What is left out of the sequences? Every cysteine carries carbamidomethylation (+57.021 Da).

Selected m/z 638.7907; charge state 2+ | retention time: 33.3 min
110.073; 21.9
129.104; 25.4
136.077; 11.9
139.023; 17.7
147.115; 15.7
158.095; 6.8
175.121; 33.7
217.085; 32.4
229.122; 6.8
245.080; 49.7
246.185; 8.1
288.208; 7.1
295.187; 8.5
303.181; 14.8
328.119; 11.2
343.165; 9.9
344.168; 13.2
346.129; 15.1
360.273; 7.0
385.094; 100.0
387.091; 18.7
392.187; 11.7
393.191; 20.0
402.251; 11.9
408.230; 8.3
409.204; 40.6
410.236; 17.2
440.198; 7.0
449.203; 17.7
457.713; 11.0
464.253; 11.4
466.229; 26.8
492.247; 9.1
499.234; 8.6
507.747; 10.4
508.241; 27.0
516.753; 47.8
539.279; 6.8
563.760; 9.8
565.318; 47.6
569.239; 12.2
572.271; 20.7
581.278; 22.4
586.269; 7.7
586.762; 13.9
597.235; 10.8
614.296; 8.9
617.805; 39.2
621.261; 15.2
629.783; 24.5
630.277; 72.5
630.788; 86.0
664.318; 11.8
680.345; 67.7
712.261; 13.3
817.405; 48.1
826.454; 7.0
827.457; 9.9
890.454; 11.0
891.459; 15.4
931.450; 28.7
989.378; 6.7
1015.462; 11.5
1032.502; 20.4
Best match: DETNHDYNLR, 99%
Theoretical neutral mass: 1275.5480 Da; Precursor mass error: +14.8 ppm; Share of listed intensity explained: 55%; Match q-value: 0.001; From protein: Iron-containing alcohol dehydrogenase (RAK27_15485, A0AAW9K951); Organism: Carnobacterium maltaromaticum; Observed mass: 1275.567 Da; Order taken from the database: none
Annotated peaks: 110.073 H immonium, 136.077 Y immonium, 158.095 y1-17, 175.121 y1, 217.085 a2, 245.080 b2, 288.208 y2, 328.119 b3-18, 346.129 b3, 402.251 y3, 409.204 y6^2, 457.713 y7-17^2, 466.229 y7^2, 507.747 y8-18^2, 508.241 y8-17^2, 516.753 y8^2, 565.318 y4, 569.239 a5, 572.271 y9-18^2, 581.278 y9^2, 597.235 b5, 629.783 precursor-18^2, 630.277 precursor-17^2, 680.345 y5, 712.261 b6, 817.405 y6, 931.450 y7, 989.378 b8, 1032.502 y8

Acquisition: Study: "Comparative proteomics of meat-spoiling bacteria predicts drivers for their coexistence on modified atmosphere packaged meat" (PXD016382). Digestion of the proteins employed trypsin. The spectra come from Q Exactive HF-X, and fragmentation was by HCD.